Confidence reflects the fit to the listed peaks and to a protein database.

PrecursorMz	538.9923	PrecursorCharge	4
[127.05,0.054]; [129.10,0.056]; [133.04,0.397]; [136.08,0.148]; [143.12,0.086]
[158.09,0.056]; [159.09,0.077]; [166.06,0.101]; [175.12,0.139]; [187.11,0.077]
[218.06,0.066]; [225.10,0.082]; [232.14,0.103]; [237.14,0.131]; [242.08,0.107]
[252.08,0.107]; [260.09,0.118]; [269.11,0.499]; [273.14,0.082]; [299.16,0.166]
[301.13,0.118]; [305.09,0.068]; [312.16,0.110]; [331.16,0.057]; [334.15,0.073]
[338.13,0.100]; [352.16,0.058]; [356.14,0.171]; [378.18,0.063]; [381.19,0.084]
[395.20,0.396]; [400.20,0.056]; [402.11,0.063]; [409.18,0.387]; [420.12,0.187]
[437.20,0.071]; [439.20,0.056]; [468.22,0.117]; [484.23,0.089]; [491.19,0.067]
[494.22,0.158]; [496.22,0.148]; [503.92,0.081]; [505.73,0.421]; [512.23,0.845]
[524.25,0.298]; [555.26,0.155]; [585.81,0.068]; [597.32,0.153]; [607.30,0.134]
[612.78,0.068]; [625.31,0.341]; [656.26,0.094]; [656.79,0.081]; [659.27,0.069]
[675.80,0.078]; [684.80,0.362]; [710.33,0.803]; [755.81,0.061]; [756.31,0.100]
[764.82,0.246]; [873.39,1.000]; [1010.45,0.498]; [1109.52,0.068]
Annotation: [(133.04, "immonium C(cam)"), (136.08, "immonium Y"), (158.09, "y1-NH3"), (159.09, "immonium W"), (175.12, "y1"), (187.11, "int(SV)"), (218.06, "int(C[Carbamidomethyl]G)"), (225.10, "int(HS)"), (232.14, "y2"), (237.14, "int(VH)"), (242.08, "int(GSD-H2O)"), (260.09, "int(GSD)"), (269.11, "b2"), (273.14, "int(HY-CO)"), (301.13, "int(HY)"), (305.09, "int(C[Carbamidomethyl]GS)"), (338.13, "b3-H2O"), (352.16, "int(DVH)"), (356.14, "b3"), (378.18, "y3-NH3"), (381.19, "int(HSVG)"), (395.20, "y3"), (400.20, "int(VHY)"), (420.12, "int(C[Carbamidomethyl]GSD)"), (437.20, "y6²⁺"), (439.20, "int(SDVH)"), (484.23, "a5"), (494.22, "b5-H2O"), (505.73, "y7²⁺"), (512.23, "b5"), (524.25, "y4"), (555.26, "y8²⁺"), (597.32, "a6"), (607.30, "b6-H2O"), (612.78, "y9²⁺"), (625.31, "b6"), (675.80, "y11-H2O²⁺"), (684.80, "y11²⁺"), (710.33, "y5"), (755.81, "y12-H2O²⁺"), (756.31, "y12-NH3²⁺"), (764.82, "y12²⁺"), (873.39, "y6"), (1010.45, "y7"), (1109.52, "y8")]
Match: MHSVGIC[Carbamidomethyl]GSDVHYWEYGR
P(correct): 99%
Not ruled out: none
Calculated monoisotopic mass: 2151.9255 Da | Error: +6.8 ppm | Taxon: Homo sapiens | Order not shown by the fragments: M1-H2, V4-G5, G8-S9

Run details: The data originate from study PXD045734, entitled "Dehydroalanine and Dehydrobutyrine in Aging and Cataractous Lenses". Origin (species): Homo sapiens. Experimental condition: material: lens fiber cells; extract: urea-insoluble fraction; lens region: outer nucleus. Peptides were generated by digestion with trypsin. Instrument = Q Exactive; fragmentation = HCD.